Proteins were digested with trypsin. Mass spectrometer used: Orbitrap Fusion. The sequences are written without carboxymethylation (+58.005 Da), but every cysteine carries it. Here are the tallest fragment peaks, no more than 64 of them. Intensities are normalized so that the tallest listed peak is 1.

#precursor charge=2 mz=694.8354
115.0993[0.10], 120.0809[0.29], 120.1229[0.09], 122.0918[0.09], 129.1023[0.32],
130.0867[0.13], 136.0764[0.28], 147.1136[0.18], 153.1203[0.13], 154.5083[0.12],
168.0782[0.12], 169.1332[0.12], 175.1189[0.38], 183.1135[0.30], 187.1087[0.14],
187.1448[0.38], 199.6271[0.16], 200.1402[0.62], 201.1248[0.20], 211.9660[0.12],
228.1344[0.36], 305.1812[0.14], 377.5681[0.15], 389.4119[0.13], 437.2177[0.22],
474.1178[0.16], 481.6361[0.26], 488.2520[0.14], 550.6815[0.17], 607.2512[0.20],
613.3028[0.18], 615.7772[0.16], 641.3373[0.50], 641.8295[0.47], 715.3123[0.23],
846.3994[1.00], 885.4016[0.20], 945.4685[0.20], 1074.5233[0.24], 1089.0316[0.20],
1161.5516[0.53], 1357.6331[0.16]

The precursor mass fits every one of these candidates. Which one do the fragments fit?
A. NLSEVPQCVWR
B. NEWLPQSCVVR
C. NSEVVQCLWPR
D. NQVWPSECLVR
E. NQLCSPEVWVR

Option A, NLSEVPQCVWR.

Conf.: 99%
Assigned peaks:
y_1: 175.1189
a_2: 200.1402
b_2: 228.1344
y_6: 846.3994
y_7: 945.4685
y_8: 1074.5233
y_9: 1161.5516